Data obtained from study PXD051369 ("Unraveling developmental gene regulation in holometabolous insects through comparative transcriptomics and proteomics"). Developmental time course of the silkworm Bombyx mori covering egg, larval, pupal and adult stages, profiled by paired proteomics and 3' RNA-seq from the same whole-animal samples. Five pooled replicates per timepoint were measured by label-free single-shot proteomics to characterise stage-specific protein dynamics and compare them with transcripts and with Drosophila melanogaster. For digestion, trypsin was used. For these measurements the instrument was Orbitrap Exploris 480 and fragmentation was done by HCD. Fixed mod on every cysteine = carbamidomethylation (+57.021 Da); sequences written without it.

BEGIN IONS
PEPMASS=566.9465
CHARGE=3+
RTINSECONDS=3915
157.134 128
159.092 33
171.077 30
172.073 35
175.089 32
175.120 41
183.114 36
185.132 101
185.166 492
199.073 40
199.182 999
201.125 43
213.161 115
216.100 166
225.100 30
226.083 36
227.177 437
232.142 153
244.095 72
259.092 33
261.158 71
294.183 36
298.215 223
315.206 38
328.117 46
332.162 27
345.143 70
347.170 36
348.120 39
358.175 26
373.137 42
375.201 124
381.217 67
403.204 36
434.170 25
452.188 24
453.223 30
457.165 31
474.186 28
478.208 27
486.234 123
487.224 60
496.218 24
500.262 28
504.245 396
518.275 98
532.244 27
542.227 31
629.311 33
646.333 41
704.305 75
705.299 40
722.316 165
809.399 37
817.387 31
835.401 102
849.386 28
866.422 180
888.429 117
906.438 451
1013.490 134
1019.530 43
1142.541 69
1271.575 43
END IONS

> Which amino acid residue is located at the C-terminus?
Lysine, i.e. K.

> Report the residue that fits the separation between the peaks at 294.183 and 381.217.
The peaks are 87.034 apart, matching serine (S) with residue mass 87.032.

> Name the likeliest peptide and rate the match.
LVTNEEFGYQHSFK [99%]

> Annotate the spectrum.
y2 = 294.183, y3 = 381.217, y4 = 518.275, y5 = 646.333, y6 = 809.399, y7 = 866.422, y8 = 1013.490, y9 = 1142.541, y10 = 1271.575, b2 = 213.161, y4-H2O = 500.262, y5-NH3 = 629.311, a2 = 185.166, internal TNE = 345.143, internal NEE = 373.137, internal TNEE = 474.186

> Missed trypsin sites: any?
No.